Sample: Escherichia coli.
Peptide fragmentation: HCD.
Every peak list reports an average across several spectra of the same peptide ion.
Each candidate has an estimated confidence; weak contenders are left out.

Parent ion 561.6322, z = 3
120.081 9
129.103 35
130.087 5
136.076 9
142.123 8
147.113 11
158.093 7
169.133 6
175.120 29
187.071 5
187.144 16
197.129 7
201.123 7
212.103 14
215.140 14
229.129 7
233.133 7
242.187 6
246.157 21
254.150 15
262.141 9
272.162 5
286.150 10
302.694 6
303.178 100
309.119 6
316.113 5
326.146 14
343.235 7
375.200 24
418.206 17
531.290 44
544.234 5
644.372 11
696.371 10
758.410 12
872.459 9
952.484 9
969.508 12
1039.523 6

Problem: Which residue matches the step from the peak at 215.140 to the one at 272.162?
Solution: Observed difference: 57.022. Matching residue: glycine (G). Residue mass: 57.021.

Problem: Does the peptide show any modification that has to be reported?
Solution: None to report.

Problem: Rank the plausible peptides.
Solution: LTGVGAGASPNNLLDQR (99%)

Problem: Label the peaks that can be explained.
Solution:
y1-NH3	158.09
y1	175.12
a2	187.14
b2-H2O	197.13
int. PN	212.10
b2	215.14
b3-H2O	254.15
b3	272.16
y2-NH3	286.15
y2	303.18
int. PNN	326.15
y3	418.21
y4	531.29
y5	644.37
b9-H2O	696.37
y6	758.41
y7	872.46
y8-NH3	952.48
y8	969.51
b12	1039.52